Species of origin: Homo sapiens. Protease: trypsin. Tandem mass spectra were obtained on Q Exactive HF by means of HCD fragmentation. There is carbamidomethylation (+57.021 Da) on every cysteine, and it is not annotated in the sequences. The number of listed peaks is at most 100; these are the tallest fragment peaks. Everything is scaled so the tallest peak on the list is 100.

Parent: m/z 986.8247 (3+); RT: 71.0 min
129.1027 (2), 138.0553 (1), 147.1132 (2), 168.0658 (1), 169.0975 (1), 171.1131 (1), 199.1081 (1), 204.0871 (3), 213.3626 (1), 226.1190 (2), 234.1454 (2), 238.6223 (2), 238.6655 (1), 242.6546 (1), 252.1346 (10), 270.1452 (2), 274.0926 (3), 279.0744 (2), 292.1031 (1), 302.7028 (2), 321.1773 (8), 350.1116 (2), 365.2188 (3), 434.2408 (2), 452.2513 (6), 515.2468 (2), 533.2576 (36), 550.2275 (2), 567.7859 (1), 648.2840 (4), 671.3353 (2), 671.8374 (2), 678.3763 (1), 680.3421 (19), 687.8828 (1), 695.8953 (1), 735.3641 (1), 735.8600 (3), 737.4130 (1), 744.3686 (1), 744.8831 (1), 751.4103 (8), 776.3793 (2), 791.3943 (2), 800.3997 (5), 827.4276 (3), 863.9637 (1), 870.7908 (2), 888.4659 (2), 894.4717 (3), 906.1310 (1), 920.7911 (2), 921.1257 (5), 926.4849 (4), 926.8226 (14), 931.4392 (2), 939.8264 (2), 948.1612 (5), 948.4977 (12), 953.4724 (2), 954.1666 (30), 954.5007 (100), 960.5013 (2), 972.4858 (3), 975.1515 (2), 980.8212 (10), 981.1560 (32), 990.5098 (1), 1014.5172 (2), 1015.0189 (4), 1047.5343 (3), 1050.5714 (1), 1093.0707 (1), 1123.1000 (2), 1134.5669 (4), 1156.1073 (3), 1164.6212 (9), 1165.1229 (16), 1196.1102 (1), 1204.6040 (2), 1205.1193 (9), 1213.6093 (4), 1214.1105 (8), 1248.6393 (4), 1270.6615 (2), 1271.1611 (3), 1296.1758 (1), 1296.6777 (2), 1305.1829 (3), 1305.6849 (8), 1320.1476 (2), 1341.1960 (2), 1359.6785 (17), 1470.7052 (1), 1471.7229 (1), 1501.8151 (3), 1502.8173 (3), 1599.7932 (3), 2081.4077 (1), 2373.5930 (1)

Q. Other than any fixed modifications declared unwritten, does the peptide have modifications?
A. Yes: phosphorylation on T1.

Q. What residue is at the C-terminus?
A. The residue is lysine (K).

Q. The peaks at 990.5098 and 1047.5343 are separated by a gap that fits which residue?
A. The interval measures 57.0245 and matches glycine (G), residue mass 57.0215.

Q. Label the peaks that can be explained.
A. y1-18 (129.1027), y1 (147.1132), int PA (169.0975), int PQ (226.1190), y2 (234.1454), b3-98 (252.1346), b2 (279.0744), y3 (321.1773), b3 (350.1116), b4-98 (365.2188), b5-98 (452.2513), y5-18 (515.2468), y5 (533.2576), b5 (550.2275), y11^2 (567.7859), y6 (648.2840), y13-18^2 (671.3353), y13-18^2 13C (671.8374), y13^2 (680.3421), y14-18^2 (735.3641), y14-17^2 (735.8600), y14^2 (744.3686), b14-98^2 (751.4103), y7 (776.3793), b14-18^2 (791.3943), b14^2 (800.3997), b16-98^2 (863.9637), y26^3 (926.4849), b8 (931.4392), prec-98^3 (954.1666), prec-18^3 (980.8212), prec-17^3 (981.1560), y9 (990.5098), y19^2 (1014.5172), y10 (1047.5343), y11 (1134.5669), b22-98^2 (1164.6212), b22-98^2 13C (1165.1229), y22-18^2 (1196.1102), b22-18^2 (1204.6040), y22^2 (1205.1193), b22^2 (1213.6093), b22^2 13C (1214.1105), y23^2 (1248.6393), b24-98^2 (1270.6615), b24-98^2 13C (1271.1611), y24-18^2 (1296.1758), y24-17^2 (1296.6777), y24^2 (1305.1829), y24^2 13C (1305.6849), y13 (1359.6785), y14-17 (1470.7052), b13 (1471.7229), b14-98 (1501.8151), b14-98 13C (1502.8173), b14 (1599.7932)

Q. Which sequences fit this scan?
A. T[+79.9663]PALSPQRPLTTQQPQSGTLKDPDSSK
ID confidence: strong
Close rivals: TPALS[+79.9663]PQRPLTTQQPQSGTLKDPDSSK (very weak)
Positional isomers that this scan does not fully resolve.